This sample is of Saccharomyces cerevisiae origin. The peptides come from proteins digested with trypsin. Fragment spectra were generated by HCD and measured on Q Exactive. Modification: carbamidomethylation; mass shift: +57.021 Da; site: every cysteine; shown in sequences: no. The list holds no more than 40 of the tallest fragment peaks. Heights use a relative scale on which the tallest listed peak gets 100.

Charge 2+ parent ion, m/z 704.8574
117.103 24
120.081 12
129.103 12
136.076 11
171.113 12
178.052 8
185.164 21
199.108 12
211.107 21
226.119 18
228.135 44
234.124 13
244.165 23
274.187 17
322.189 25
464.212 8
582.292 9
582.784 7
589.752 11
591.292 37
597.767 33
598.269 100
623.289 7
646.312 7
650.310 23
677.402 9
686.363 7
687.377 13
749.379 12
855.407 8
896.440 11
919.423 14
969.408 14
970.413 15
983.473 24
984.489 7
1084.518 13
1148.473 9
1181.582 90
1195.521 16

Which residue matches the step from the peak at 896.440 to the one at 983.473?
Between the peaks lies a gap of 87.033, matching serine (S), for which the residue mass is 87.032.

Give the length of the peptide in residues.
13 amino acid residues.

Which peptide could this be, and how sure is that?
VQPTSFVSNNSTK (very high)

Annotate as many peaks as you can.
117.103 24 ?
120.081 12 immonium F
129.103 12 y(1)-H2O+
136.076 11 ?
171.113 12 ?
178.052 8 ?
185.164 21 ?
199.108 12 ?
211.107 21 b(2)-NH3+
226.119 18 ?
228.135 44 b(2)+
234.124 13 ?
244.165 23 ?
274.187 17 ?
322.189 25 ?
464.212 8 ?
582.292 9 y(11)-H2O++
582.784 7 y(11)-NH3++
589.752 11 ?
591.292 37 y(11)++
597.767 33 ?
598.269 100 ?
623.289 7 ?
646.312 7 y(12)-H2O++
650.310 23 y(6)+
677.402 9 ?
686.363 7 ?
687.377 13 ?
749.379 12 y(7)+
855.407 8 ?
896.440 11 y(8)+
919.423 14 ?
969.408 14 ?
970.413 15 ?
983.473 24 y(9)+
984.489 7 ?
1084.518 13 y(10)+
1148.473 9 ?
1181.582 90 y(11)+
1195.521 16 ?

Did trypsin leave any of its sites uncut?
None.

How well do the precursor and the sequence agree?
Theoretical m/z 704.8570; mass error +0.6 ppm.

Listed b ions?
b2.

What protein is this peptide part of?
Trafficking protein particle complex II-specific subunit 120 (TRS120, Q04183), residues 705 to 717.